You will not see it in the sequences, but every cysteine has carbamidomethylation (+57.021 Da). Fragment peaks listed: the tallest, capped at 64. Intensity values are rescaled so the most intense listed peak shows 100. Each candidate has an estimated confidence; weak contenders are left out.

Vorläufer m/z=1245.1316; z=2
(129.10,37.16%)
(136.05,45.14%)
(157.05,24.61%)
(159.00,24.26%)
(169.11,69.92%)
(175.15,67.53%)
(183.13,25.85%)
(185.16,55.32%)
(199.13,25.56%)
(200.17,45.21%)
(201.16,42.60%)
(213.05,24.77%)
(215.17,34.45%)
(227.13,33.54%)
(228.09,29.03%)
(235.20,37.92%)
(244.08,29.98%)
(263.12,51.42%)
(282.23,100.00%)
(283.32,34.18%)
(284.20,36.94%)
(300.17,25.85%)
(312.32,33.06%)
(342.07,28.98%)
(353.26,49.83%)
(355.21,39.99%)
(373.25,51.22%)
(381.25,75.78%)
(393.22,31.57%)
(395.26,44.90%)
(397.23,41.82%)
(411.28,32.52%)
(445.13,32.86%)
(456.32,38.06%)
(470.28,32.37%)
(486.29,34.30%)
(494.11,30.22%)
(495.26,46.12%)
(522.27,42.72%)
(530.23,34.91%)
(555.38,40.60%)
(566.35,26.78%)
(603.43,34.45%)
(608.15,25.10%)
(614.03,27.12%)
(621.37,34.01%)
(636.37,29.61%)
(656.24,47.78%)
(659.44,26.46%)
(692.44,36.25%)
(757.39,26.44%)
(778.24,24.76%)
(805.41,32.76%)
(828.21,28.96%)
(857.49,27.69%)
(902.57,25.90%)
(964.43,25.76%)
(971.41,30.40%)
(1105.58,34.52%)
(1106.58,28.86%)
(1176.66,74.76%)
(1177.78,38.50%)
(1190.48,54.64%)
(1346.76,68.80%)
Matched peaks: 175.15 [y1 +R], 393.22 [y3 +FA], 522.27 [y4 +E], 621.37 [y5 +V], 692.44 [y6 +A], 805.41 [y7 +I], 1105.58 [y11], 1176.66 [y12 +A], 1346.76 [y14 +GI], 263.12 [b2 +VY], 971.41 [b8], 157.05 [y1-H2O], 636.37 [y13-H2O^2], 235.20 [a2], 136.05 [imm. Y], 1106.58 [y11 isotope], 1177.78 [y12 isotope]
Peptide candidates:
  VYITDDYTATGIAGTAAIAVEFAR, 0.90
Mods: none
Elemental formula: C112H173N27O37
Theoretical neutral mass: 2488.2486 Da
Protein: Proteasome subunit beta (prcB, A0QZ47)
Residues: 96-119
Neutral mass: 2488.249 Da
Order taken from the database: V1-Y2, I3-T8, A9-T10, G11-I12, G14-A17, F22-A23

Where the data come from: Origin (species): Mycolicibacterium smegmatis. Experimental condition: material: whole cells; medium: Middlebrook 7H9; time: mid-exponential phase (OD600 0.8); genotype: nagA deletion mutant. Proteins were cut into peptides with trypsin. Source instrument: Orbitrap Fusion. MS2 resolution: low (0.5 m/z tolerance).